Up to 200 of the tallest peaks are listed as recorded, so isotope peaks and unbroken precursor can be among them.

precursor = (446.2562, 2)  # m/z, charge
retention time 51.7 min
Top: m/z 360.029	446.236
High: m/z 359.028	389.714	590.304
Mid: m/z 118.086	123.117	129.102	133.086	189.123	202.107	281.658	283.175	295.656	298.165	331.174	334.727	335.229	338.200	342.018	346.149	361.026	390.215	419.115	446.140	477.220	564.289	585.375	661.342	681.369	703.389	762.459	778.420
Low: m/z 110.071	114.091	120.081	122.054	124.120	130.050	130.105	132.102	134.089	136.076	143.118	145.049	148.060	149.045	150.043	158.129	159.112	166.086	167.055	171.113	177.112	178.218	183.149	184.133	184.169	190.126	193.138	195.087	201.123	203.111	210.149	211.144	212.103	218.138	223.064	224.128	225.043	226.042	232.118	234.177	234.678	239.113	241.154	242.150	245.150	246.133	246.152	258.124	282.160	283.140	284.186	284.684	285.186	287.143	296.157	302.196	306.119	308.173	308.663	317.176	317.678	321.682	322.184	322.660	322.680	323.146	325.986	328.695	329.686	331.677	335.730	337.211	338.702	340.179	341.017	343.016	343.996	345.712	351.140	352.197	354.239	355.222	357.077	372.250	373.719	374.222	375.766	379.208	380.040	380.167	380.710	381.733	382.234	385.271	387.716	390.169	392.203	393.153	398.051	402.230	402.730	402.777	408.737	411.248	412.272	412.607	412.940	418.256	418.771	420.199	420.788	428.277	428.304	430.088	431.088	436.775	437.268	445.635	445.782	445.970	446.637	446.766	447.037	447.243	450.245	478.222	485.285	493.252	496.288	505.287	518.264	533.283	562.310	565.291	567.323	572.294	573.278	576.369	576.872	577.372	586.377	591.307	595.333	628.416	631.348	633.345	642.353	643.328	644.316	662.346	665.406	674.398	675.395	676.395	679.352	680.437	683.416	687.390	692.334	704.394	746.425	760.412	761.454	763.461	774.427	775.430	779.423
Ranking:
* LPNAHGLAV (very strong, 99%)
Elemental formula: C40H66N12O11 | Share of listed intensity explained: 25% | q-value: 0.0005 | Source protein: Prolow-density lipoprotein receptor-related protein 1 (LRP1, Q07954) | Location: 1657-1665 | Measured neutral mass: 890.498 Da
What each peak is:
m/z 590.30: b6
m/z 389.71: y8++
m/z 778.42: y8
m/z 189.12: y2
m/z 295.66: b6++
m/z 118.09: y1
m/z 390.22: y8++ iso1
m/z 477.22: internal-PNAHG
m/z 703.39: b7
m/z 681.37: y7
m/z 774.43: b8
m/z 562.31: a6
m/z 591.31: b6 iso1
m/z 183.15: a2
m/z 779.42: y8 iso1
m/z 420.20: internal-PNAH
m/z 675.40: a7
m/z 352.20: b7++
m/z 496.29: y5
m/z 704.39: b7 iso1
m/z 379.21: b8-NH3++
m/z 110.07: immonium H
m/z 296.16: b6++ iso1
m/z 775.43: b8 iso1
m/z 323.15: internal-NAH
m/z 171.11: y2-H2O
m/z 211.14: b2
m/z 242.15: internal-GLA
m/z 380.17: internal-NAHG
m/z 533.28: b5
m/z 572.29: b6-H2O
m/z 387.72: b8++
m/z 287.14: b6-NH3++
m/z 478.22: internal-PNAHG iso1
m/z 505.29: a5
m/z 283.14: internal-PNA
m/z 573.28: b6-NH3
m/z 567.32: y6
m/z 308.17: internal-HGL
m/z 676.40: a7 iso1
m/z 190.13: y2 iso1

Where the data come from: Organism of origin: Homo sapiens. Recorded for this sample: extract: HLA-I bound peptides (immunoprecipitation). Note that the peptides were measured with no protease digestion. MS instrument: Orbitrap Fusion Lumos | fragmentation: HCD.